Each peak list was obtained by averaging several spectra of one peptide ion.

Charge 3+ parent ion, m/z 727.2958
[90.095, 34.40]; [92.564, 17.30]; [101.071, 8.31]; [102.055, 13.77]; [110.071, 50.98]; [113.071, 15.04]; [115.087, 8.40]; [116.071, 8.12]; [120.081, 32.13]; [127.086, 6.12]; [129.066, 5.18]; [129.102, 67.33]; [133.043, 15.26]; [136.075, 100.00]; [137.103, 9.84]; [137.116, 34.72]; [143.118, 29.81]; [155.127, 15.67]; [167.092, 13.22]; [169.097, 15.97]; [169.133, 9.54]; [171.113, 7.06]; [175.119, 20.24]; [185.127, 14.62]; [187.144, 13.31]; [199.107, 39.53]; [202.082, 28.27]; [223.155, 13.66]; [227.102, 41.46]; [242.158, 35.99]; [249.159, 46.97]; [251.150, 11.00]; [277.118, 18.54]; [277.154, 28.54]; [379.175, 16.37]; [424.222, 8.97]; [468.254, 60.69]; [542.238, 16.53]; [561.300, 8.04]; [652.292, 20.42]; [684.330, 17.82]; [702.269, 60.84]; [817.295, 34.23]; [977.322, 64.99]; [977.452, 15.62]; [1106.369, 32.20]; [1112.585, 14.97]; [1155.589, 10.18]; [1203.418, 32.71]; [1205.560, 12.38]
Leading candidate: YKSDTGPLDPEC(cam)DC(cam)YTCR [99%]
Elemental formula: C89H134N24O34S3; Intensity explained: 35%; Protein's organism: Escherichia coli
Peaks accounted for: immonium E = 102.055 | immonium C(cam) = 133.043 | immonium Y = 136.075 | y1 = 175.119 | y3 = 379.175 | y4 = 542.238 | b6 = 652.292 | y5 = 702.269 | y6 = 817.295 | y7 = 977.322 | b9 = 977.452 | y8 = 1106.369 | y9 = 1203.418

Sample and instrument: Taxon: Escherichia coli. Spectra were acquired by HCD fragmentation.